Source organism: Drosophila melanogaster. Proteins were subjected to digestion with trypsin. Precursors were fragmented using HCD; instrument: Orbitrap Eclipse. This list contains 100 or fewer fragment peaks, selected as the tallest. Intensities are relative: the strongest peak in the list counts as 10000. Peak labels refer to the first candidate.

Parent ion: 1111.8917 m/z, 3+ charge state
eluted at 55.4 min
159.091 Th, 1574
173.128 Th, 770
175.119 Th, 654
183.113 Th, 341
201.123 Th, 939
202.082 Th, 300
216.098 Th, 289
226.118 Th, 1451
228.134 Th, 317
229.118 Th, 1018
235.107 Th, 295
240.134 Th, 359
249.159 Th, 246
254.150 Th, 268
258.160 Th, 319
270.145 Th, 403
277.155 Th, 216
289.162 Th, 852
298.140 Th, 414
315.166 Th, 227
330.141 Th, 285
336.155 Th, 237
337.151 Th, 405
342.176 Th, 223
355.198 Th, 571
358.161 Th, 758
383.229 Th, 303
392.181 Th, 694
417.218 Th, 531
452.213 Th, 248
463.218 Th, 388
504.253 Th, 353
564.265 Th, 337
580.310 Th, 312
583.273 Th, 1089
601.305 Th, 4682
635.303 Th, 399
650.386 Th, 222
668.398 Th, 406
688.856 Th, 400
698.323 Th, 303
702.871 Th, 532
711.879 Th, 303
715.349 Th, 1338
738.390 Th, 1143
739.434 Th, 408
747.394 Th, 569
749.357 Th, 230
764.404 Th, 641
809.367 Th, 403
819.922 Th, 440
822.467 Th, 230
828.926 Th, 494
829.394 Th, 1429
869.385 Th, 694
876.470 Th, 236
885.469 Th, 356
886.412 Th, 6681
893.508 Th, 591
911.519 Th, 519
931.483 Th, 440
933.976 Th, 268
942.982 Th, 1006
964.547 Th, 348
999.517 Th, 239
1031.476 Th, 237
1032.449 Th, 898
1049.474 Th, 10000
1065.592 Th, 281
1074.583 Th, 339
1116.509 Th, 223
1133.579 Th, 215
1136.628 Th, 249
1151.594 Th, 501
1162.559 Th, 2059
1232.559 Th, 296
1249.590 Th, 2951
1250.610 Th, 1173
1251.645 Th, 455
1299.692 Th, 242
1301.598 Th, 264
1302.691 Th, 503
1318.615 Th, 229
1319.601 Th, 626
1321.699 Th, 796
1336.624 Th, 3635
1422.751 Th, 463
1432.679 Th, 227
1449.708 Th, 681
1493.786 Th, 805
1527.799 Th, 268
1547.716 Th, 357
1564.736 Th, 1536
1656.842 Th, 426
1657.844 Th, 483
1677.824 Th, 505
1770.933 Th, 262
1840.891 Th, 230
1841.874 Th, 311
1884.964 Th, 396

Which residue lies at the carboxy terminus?
R, that is, arginine.

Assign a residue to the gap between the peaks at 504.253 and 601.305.
The gap comes to 97.052. The residue that fits is proline (P), residue mass 97.053.

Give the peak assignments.
175.119 y1, 289.162 y2, 417.218 y3, 504.253 y4, 601.305 y5, 715.349 y6, 829.394 y7, 886.412 y8, 1049.474 y9, 1162.559 y10, 1249.590 y11, 1336.624 y12, 1449.708 y13, 1564.736 y14, 1677.824 y15, 1840.891 y16, 229.118 b2, 358.161 b3, 583.273 b5, 809.367 b7, 1151.594 b10, 1321.699 b12, 1422.751 b13, 711.879 b13^2+, 1493.786 b14, 747.394 b14^2+, 1656.842 b15, 828.926 b15^2+, 885.469 b16^2+, 1884.964 b17, 942.982 b17^2+, 999.517 b18^2+, 698.323 y6-17, 869.385 y8-17, 1032.449 y9-17, 1232.559 y11-17, 1318.615 y12-18, 1319.601 y12-17, 1432.679 y13-17, 1547.716 y14-17, 1133.579 b10-18, 702.871 b13-18^2+, 738.390 b14-18^2+, 819.922 b15-18^2+, 876.470 b16-18^2+, 933.976 b17-18^2+, 201.123 a2, 216.098 internal SQ, 226.118 internal PQ, 235.107 internal AY, 249.159 internal YL-28, 277.155 internal YL, 330.141 internal SQN, 336.155 internal TAY, 355.198 internal PEK, 392.181 internal YLD, 452.213 internal EPQP, 463.218 internal AYLD, 580.310 internal PQPEK, 668.398 internal PEKLTV, 1657.844 b15 isotope

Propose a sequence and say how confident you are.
{"VEEPQPEKLTVATAYLDLSSIYGNNPSQNR": "99%"}

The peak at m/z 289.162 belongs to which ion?
The peak at m/z 289.162 comes from y2, that is, the last 2 residues (NR), charge 1+.